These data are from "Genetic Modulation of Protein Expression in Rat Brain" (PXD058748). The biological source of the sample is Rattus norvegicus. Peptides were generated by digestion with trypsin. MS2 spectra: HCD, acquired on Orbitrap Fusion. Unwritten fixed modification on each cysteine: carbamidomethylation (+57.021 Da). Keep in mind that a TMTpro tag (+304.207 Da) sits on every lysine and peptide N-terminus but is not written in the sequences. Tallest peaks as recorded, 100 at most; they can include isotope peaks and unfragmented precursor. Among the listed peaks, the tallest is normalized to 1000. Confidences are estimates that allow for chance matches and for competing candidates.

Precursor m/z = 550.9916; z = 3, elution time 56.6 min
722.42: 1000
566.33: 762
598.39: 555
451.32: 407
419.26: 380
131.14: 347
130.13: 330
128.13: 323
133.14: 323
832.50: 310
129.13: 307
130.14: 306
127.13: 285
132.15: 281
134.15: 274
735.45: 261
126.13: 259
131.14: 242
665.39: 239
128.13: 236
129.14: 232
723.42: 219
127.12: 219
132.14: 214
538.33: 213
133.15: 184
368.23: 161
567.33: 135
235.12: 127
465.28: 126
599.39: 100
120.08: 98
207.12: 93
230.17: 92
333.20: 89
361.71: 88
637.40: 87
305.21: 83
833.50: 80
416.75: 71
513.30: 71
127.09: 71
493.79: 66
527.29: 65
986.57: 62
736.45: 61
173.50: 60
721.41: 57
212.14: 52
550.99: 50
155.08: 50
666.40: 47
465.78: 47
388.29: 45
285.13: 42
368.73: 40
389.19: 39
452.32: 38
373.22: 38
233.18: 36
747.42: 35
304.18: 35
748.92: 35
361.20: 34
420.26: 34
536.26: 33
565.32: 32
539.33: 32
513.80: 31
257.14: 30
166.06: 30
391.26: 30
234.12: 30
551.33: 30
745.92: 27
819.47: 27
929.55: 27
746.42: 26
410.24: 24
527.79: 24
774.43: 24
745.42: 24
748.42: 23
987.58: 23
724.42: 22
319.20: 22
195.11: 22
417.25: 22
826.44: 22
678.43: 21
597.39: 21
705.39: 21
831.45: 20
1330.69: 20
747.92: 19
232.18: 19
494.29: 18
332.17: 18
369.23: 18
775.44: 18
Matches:
* NFVGPPHFK, probability 0.99
Mods: only the fixed ones | Bond coverage: 8 of 8 | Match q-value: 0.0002 | Protein match: Cytoplasmic FMR1-interacting protein (Cyfip2, A0A0G2JT63) | Residues: 931-939
Peak identities:
m/z 722.42: b4
m/z 566.33: b2
m/z 598.39: y2
m/z 451.32: y1
m/z 419.26: b1
m/z 131.14: reporter ion
m/z 130.13: reporter ion
m/z 128.13: reporter ion
m/z 133.14: reporter ion
m/z 832.50: y4
m/z 129.13: reporter ion
m/z 130.14: reporter ion
m/z 127.13: reporter ion
m/z 132.15: reporter ion
m/z 134.15: reporter ion
m/z 735.45: y3
m/z 126.13: reporter ion
m/z 131.14: reporter ion
m/z 665.39: b3
m/z 128.13: reporter ion
m/z 129.14: reporter ion
m/z 723.42: b4+i
m/z 127.12: reporter ion
m/z 132.14: reporter ion
m/z 538.33: a2
m/z 133.15: reporter ion
m/z 368.23: y3^2
m/z 567.33: b2+i
m/z 235.12: internal PH
m/z 465.28: y5^2
m/z 599.39: y2+i
m/z 120.08: imm F
m/z 207.12: internal PH-CO
m/z 637.40: a3
m/z 305.21: whole tag
m/z 833.50: y4+i
m/z 416.75: y4^2
m/z 127.09: internal GP-CO
m/z 493.79: y6^2
m/z 527.29: b7^2
m/z 986.57: y6
m/z 736.45: y3+i
m/z 550.99: precursor^3
m/z 155.08: internal GP
m/z 666.40: b3+i
m/z 465.78: y5^2+i
m/z 285.13: internal HF
m/z 368.73: y3^2+i
m/z 389.19: internal GPPH
m/z 452.32: y1+i
m/z 420.26: b1+i
m/z 539.33: a2+i
m/z 257.14: internal HF-CO
m/z 391.26: a1
m/z 551.33: precursor^3+i
m/z 819.47: b5
m/z 929.55: y5
m/z 527.79: b7^2+i
m/z 987.58: y6+i
m/z 724.42: b4+2i
m/z 195.11: internal PP
m/z 417.25: y4^2+i
m/z 705.39: b4-NH3
m/z 494.29: y6^2+i
m/z 332.17: internal PPH